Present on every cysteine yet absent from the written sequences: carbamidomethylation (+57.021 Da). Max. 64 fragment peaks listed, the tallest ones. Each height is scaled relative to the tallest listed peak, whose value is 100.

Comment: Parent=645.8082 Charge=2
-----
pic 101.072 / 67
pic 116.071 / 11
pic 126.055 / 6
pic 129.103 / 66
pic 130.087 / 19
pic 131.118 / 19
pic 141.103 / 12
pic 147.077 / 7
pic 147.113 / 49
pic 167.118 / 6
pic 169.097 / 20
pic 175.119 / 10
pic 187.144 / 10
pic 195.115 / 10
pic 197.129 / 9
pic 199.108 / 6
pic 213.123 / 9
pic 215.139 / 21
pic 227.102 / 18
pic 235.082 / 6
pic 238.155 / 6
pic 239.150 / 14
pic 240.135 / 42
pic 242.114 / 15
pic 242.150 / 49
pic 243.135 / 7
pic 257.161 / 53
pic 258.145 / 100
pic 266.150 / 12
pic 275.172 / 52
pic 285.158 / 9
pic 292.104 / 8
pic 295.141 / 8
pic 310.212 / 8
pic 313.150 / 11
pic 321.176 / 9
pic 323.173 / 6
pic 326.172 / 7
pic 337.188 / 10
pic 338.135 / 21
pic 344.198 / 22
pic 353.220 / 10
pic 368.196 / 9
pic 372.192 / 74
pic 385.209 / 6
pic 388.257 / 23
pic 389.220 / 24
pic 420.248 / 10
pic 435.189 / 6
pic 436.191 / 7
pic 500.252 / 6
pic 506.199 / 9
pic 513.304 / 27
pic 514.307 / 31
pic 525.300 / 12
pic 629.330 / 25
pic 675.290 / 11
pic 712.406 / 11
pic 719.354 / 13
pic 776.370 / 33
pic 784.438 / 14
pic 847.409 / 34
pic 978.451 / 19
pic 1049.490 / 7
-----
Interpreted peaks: y1 +R 175.119, y6 719.354, y7 +G 776.370, y8 +A 847.409, y9 +M 978.451, y10 +A 1049.490, b3 +SGP 242.114, b4 +A 313.150, b4-H2O 295.141, a4 285.158
Assignment: SGPAMAGPLSSCR
Chance of being right: 90%
PTMs: only the fixed ones
Molecular formula: C51H87N17O18S2
Theoretical neutral mass: 1289.5856 Da
Mass error: +12.5 ppm
Organism: Felis catus
Order not fixed by the main ion series: S1-P3, P8-C12

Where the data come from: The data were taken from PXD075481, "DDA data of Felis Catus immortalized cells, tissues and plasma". Species sampled: Felis catus. Sample details: material: brain tissue; health: healthy. The protein sample was treated with trypsin for digestion. MS/MS on Q Exactive HF, fragmentation by HCD.